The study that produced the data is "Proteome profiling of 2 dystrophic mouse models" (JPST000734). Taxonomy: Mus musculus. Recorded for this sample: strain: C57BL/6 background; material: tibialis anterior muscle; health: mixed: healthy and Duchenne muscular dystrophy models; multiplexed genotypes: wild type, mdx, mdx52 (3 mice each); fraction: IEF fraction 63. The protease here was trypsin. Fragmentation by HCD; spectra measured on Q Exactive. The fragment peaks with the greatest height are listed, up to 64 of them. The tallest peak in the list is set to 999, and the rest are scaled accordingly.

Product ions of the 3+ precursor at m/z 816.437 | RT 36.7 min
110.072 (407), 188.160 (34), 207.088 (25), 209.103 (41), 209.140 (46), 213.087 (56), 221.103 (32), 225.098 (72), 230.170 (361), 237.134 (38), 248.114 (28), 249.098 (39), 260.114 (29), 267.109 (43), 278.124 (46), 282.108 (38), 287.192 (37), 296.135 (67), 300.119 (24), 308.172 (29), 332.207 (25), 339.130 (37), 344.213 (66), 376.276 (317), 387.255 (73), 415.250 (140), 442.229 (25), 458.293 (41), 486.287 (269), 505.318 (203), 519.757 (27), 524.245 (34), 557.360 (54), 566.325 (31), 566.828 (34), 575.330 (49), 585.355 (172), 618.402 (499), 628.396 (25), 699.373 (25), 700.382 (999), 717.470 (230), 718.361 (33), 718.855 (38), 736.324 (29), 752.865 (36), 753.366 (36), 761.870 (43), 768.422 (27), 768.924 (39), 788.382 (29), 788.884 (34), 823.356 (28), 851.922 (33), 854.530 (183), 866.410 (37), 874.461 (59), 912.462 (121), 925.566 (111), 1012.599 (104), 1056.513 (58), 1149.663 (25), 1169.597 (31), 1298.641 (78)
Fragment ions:
- 376.28: y1
- 505.32: y2
- 618.40: y3
- 717.47: y4
- 854.53: y5
- 925.57: y6
- 1012.60: y7
- 1149.66: y8
- 575.33: y8^2+
- 768.42: y12^2+
- 874.46: y14^2+
- 287.19: b1
- 344.21: b2
- 415.25: b3
- 486.29: b4
- 585.36: b5
- 700.38: b6
- 912.46: b8
- 1056.51: b10
- 1169.60: b11
- 1298.64: b12
- 718.36: b13^2+
- 761.87: b14^2+
- 566.33: y8-18^2+
- 752.87: b14-18^2+
- 788.38: b15-18^2+
- 387.26: a3
- 458.29: a4
- 557.36: a5
- 207.09: internal HS-18
- 209.10: internal AH
- 209.14: internal HV-28
- 213.09: internal DP
- 225.10: internal HS
- 237.13: internal HV
- 249.10: internal EH-18
- 267.11: internal EH
- 278.12: internal HSA-18
- 282.11: internal PDS-18
- 296.14: internal HSA
- 300.12: internal PDS
- 308.17: internal AHV
- 110.07: immonium H
- 230.17: whole tag
- 566.83: y8-18^2+ M+1
- 753.37: b14-18^2+ M+1
- 768.92: y12^2+ M+1
- 788.88: b15-18^2+ M+1
Match: [+229.1629]-GGAAVDPDSGLEHSAHVLEK[+229.1629] [99%]
Protein match: Poly [ADP-ribose] polymerase 1 (Parp1, P11103)
Location: 528-547
Organism: Mus musculus
Order taken from the database: P7-D8, S9-G10